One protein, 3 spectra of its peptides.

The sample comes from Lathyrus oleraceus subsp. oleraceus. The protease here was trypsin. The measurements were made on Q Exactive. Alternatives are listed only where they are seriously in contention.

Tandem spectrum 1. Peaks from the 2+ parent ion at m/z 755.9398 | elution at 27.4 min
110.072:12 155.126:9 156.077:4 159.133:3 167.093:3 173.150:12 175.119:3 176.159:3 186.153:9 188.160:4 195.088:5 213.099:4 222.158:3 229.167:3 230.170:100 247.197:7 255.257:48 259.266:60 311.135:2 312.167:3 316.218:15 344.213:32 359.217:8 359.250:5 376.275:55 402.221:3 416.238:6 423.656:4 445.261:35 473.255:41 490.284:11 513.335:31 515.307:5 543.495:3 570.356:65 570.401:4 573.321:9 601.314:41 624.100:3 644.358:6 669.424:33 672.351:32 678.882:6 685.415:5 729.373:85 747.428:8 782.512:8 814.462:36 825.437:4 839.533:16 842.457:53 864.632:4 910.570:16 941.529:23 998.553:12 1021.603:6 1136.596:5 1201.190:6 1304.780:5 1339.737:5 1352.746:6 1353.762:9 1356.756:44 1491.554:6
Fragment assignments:
376.275	y(1) +K(tmt)
513.335	y(2) +H
570.356	y(3) +G
669.424	y(4) +V
782.512	y(5) +I
839.533	y(6) +G
910.570	y(7) +A
344.213	b(1) +(tmt)-N
473.255	b(2) +E
601.314	b(3) +Q
672.351	b(4) +A
729.373	b(5) +G
842.457	b(6) +I
941.529	b(7) +V
998.553	b(8) +G
359.250	y(1)-NH3
1021.603	y(8)-NH3
825.437	b(6)-NH3
316.218	a(1)
445.261	a(2)
573.321	a(3)
644.358	a(4)
814.462	a(6)
747.428	prec-NH3++
167.093	internal-GH-CO
195.088	internal-GH
110.072	immonium H
230.170	cleaved tag
Putative IDs: {"(tmt)-NEQAGIVGHK(tmt)": 0.99}

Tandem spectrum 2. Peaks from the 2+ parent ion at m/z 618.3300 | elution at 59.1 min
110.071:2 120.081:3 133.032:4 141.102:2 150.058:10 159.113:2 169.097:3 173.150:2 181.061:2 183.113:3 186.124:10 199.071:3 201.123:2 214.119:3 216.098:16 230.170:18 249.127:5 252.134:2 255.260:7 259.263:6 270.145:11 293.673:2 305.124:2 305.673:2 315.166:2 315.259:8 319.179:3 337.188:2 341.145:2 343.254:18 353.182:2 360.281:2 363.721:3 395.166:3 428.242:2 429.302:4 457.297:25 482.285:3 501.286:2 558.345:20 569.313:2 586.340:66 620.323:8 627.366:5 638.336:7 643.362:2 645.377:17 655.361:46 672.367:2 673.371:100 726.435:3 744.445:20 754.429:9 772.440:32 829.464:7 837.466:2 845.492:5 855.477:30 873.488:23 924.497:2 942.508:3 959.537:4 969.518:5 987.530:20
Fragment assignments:
150.058	y(1) +M
249.127	y(2) +V
343.254	b(1) +(tmt)-L
457.297	b(2) +N
586.340	b(3) +E
673.371	b(4) +S
772.440	b(5) +V
873.488	b(6) +T
987.530	b(7) +N
569.313	b(3)-NH3
655.361	b(4)-H2O
754.429	b(5)-H2O
855.477	b(6)-H2O
969.518	b(7)-H2O
315.259	a(1)
429.302	a(2)
558.345	a(3)
645.377	a(4)
744.445	a(5)
845.492	a(6)
959.537	a(7)
183.113	internal-VT-H2O
186.124	internal-NV-CO
201.123	internal-VT
214.119	internal-NV
216.098	internal-TN
315.166	internal-VTN
230.170	cleaved tag
Putative IDs: {"(tmt)-LNESVTNVM": 0.99}

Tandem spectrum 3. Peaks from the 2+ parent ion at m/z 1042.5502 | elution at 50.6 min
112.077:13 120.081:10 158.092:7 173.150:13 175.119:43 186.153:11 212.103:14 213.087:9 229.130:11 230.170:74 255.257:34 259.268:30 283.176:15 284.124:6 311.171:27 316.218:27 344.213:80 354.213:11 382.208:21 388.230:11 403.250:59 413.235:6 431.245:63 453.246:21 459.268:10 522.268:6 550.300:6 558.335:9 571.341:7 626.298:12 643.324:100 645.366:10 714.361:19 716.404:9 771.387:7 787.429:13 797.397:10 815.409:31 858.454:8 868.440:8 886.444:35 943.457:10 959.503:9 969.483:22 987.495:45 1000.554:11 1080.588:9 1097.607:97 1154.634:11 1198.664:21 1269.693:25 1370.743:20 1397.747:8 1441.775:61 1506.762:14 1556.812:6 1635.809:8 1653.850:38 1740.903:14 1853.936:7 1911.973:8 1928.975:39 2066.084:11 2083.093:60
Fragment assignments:
175.119	y(1) +R
388.230	y(4) +AAA
459.268	y(5) +A
558.335	y(6) +V
645.366	y(7) +S
716.404	y(8) +A
1000.554	y(12)
1097.607	y(13) +P
1198.664	y(14) +T
1269.693	y(15) +A
1370.743	y(16) +T
1441.775	y(17) +A
1556.812	y(18) +D
1653.850	y(19) +P
1740.903	y(20) +S
344.213	b(1) +(tmt)-N
431.245	b(2) +S
643.324	b(4) +PD
714.361	b(5) +A
815.409	b(6) +T
886.444	b(7) +A
987.495	b(8) +T
158.092	y(1)-NH3
229.130	y(2)-NH3
1080.588	y(13)-NH3
413.235	b(2)-H2O
626.298	b(4)-NH3
797.397	b(6)-H2O
868.440	b(7)-H2O
969.483	b(8)-H2O
316.218	a(1)
403.250	a(2)
858.454	a(7)
959.503	a(8)
212.103	internal-PGG
213.087	internal-PD
284.124	internal-PDA
311.171	internal-PGGV
382.208	internal-PGGVA
453.246	internal-PGGVAA
230.170	cleaved tag
Putative IDs: {"(tmt)-NSPDATATPGGVAASVAAAAR": 0.99}

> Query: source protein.
SMP domain-containing protein (KIW84_065611, A0A9D4WDI4, Pisum sativum).

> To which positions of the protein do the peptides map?
NEQAGIVGHK (67-76), NSPDATATPGGVAASVAAAAR (230-250), LNESVTNVM (251-259).

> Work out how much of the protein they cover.
15% of the protein: 40 of 259 residues.